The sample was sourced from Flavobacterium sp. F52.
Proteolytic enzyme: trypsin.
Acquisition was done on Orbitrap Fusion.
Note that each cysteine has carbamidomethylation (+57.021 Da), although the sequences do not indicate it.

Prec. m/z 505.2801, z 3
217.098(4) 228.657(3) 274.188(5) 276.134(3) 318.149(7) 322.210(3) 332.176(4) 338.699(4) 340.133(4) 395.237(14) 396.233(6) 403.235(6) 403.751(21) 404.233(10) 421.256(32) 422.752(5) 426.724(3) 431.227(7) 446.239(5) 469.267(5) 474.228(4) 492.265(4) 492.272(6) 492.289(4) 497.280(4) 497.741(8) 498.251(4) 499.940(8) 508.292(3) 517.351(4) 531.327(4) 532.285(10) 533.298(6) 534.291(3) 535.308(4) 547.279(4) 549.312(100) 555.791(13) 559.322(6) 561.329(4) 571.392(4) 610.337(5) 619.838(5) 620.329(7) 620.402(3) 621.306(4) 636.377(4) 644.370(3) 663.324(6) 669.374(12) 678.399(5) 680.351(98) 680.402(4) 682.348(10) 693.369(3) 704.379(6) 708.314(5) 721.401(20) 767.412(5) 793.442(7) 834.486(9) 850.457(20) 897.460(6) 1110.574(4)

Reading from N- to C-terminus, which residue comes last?
Arginine (R)

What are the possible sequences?
KFKPYGIMQFVR, 99%

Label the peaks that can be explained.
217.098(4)[unknown] 228.657(3)[unknown] 274.188(5)[y2] 276.134(3)[internal QF] 318.149(7)[unknown] 322.210(3)[unknown] 332.176(4)[unknown] 338.699(4)[unknown] 340.133(4)[unknown] 395.237(14)[unknown] 396.233(6)[unknown] 403.235(6)[unknown] 403.751(21)[unknown] 404.233(10)[y3-NH3] 421.256(32)[y3] 422.752(5)[unknown] 426.724(3)[unknown] 431.227(7)[internal PYGI] 446.239(5)[internal KPYG] 469.267(5)[unknown] 474.228(4)[unknown] 492.265(4)[unknown] 492.272(6)[unknown] 492.289(4)[unknown] 497.280(4)[unknown] 497.741(8)[unknown] 498.251(4)[unknown] 499.940(8)[unknown] 508.292(3)[unknown] 517.351(4)[unknown] 531.327(4)[unknown] 532.285(10)[y4-NH3] 533.298(6)[unknown] 534.291(3)[unknown] 535.308(4)[unknown] 547.279(4)[y9-NH3^2] 549.312(100)[y4] 555.791(13)[y9^2] 559.322(6)[unknown] 561.329(4)[unknown] 571.392(4)[unknown] 610.337(5)[unknown] 619.838(5)[y10^2] 620.329(7)[unknown] 620.402(3)[unknown] 621.306(4)[unknown] 636.377(4)[unknown] 644.370(3)[unknown] 663.324(6)[y5-NH3] 669.374(12)[unknown] 678.399(5)[unknown] 680.351(98)[y5] 680.402(4)[unknown] 682.348(10)[unknown] 693.369(3)[y11^2] 704.379(6)[b6-NH3] 708.314(5)[unknown] 721.401(20)[b6] 767.412(5)[unknown] 793.442(7)[y6] 834.486(9)[b7] 850.457(20)[y7] 897.460(6)[unknown] 1110.574(4)[y9]

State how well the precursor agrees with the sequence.
m/z calculated: 505.2831. Resulting error: -6.0 ppm.

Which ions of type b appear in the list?
b6 and b7.

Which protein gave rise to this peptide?
Acetolactate synthase small subunit (NU08_2232, A0A444VYS1, Flavobacterium anhuiense), residues 141 to 152; number of other genes with the same peptide: 2.